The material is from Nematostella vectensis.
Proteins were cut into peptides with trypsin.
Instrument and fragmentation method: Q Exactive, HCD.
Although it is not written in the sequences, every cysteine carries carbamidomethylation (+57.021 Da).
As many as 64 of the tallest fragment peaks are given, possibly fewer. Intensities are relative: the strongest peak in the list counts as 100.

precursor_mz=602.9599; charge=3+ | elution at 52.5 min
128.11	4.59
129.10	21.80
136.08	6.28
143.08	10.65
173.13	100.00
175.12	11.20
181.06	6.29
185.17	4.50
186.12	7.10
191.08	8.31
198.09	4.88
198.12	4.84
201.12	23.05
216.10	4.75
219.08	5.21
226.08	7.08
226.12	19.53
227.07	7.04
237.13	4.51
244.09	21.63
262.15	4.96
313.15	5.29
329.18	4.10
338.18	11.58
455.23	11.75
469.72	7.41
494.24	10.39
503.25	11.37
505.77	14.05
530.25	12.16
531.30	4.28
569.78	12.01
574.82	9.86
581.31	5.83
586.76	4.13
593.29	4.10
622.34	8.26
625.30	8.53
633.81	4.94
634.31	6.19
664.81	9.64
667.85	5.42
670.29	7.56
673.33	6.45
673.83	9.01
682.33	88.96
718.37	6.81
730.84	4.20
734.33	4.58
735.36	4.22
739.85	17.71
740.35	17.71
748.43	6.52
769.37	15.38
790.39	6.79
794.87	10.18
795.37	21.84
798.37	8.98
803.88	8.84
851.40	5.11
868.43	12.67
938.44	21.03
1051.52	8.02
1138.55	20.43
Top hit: SLQDPQSLSNDKTMSR
Match confidence: 0.99
Other candidates: nothing close
PTMs: none | Formula: C72H123N23O29S | Theoretical neutral mass: 1805.8578 Da | Precursor mass error: +0.1 ppm | Explained intensity: 67% | Protein match: Very long-chain specific acyl-CoA dehydrogenase, mitochondrial (NEMVEDRAFT_v1g226991, A7SA87) | Protein's organism: Nematostella vectensis | Neutral mass: 1805.858 Da | Order not shown by the fragments: S1-L2, N10-D11, T13-M14
Matched peaks: {"a2": 173.13, "y12^2": 682.33, "b2": 201.12, "y14-NH3^2": 795.37, "int QD": 244.09, "y8": 938.44, "y10": 1138.55, "int PQ": 226.12, "y13^2": 739.85, "y13^2 M+1": 740.35, "y10^2": 569.78, "y1": 175.12, "y4": 494.24, "y14-H2O^2": 794.87, "y12-NH3^2": 673.83, "y14^2": 803.88, "y11-NH3^2": 625.30, "int MS-CO": 191.08, "y5": 622.34, "y9": 1051.52, "y8^2": 469.72, "y12-H2O^2": 673.33, "y11^2 M+1": 634.31, "int PQS": 313.15, "int MS": 219.08, "y7": 851.40, "y2": 262.15, "y11^2": 633.81, "int QS-H2O": 198.09, "int PQ-CO": 198.12, "int QS": 216.10, "y13-H2O^2": 730.84, "b3": 329.18}